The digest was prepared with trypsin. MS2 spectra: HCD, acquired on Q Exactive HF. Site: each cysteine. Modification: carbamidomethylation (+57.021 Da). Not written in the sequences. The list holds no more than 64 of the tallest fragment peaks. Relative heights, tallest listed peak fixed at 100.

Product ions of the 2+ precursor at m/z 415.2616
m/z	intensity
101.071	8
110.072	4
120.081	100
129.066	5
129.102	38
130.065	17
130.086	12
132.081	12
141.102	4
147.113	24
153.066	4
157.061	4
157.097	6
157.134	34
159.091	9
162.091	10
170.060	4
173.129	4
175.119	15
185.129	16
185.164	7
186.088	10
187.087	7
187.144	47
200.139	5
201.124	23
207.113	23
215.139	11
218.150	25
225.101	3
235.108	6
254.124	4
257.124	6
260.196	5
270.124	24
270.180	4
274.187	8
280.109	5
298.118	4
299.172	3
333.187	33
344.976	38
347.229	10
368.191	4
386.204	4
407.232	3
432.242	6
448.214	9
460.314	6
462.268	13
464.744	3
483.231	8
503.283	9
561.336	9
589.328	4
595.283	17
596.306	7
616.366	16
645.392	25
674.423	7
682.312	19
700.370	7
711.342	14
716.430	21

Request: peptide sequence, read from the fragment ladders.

The neutral mass is 828.509 Da for the 2+ precursor at m/z 415.2616.

Stepping through the y ions from the C-terminus, beginning from water plus a proton (19.018):
y1 147.113: +128.095 = K
y2 260.196: +113.083 = L/I
y3 347.229: +87.033 = S
y4 460.314: +113.085 = L/I
y6 645.392: +185.078 = maybe A + N, or G + Q; order not shown
y7 716.430: +71.038 = A
Between the last y ion and the whole peptide (MH+): 113.09 = L/I

Reading, N- to C-terminus: LA(185.078 Da)LSLK (unresolved stretches are given as masses). L is written for L/I.

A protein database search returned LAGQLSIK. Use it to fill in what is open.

The gap of 185.078 is GQ, calculated 185.080.
The whole peptide comes to 828.507 Da, against 828.509 measured.

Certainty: near certain, 99%
Identified fragments:
m/z 147.113: y1+ +K
m/z 260.196: y2+ +I
m/z 347.229: y3+ +S
m/z 460.314: y4+ +L
m/z 645.392: y6+ +GQ
m/z 716.430: y7+ +A
m/z 185.129: b2+ +LA
m/z 129.102: y1-H2O+
m/z 130.086: y1-NH3+
m/z 157.134: a2+
m/z 101.071: Imm-Q